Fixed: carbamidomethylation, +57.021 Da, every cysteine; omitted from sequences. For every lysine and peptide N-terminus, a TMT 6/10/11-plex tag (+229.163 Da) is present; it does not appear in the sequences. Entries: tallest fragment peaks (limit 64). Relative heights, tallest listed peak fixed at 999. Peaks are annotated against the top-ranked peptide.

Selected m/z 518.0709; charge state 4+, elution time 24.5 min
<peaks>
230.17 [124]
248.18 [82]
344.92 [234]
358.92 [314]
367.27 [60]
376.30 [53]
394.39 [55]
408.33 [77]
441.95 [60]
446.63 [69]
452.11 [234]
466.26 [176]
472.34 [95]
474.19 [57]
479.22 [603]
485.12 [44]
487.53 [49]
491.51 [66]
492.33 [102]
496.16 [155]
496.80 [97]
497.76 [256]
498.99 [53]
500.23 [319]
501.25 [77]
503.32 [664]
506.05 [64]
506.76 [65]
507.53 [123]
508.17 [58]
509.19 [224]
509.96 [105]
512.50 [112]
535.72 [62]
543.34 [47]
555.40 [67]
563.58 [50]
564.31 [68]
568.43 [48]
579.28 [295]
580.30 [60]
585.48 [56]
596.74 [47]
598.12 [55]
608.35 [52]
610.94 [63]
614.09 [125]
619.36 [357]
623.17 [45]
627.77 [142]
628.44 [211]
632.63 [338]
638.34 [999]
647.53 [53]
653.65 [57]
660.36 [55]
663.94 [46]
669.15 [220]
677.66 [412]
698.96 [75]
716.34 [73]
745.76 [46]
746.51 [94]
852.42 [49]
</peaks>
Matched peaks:
  358.92 b4++
  367.27 b1
  452.11 y9+++
  466.26 b2
  472.34 b6++
  497.76 y10+++
  507.53 y6++
  579.28 b3
  580.30 b3 13C
  627.77 y8++
  632.63 b12+++
  663.94 b9++
  677.66 y9++
  716.34 b4
Candidates, best first:
1. HVLHVQLNRPNKR [99%]
Calculated mass: 2068.2536 Da
Bond coverage: 9 of 12
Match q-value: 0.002
Source protein: Delta(3,5)-Delta(2,4)-dienoyl-CoA isomerase, mitochondrial (ECH1, Q13011)
Location: 66-78
Neutral mass: 2068.254 Da
Order not fixed by the main ion series: N8-R9, P10-K12

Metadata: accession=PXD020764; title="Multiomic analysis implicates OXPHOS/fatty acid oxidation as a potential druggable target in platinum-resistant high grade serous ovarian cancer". Sample organism: Homo sapiens. Recorded for this sample: material: cells; health: high grade serous ovarian cancer; extract: acetyl-lysine peptide enrichment (acetylome); multiplexed conditions: cell line pairs (platinum-sensitive and resistant), carboplatin 8 h, 24 h or vehicle, plus bridge channel. Proteins were proteolysed with trypsin. Mass spectrometer: Orbitrap Fusion. Fragmentation method: CID. Expect fragment mass errors of up to 0.5 m/z.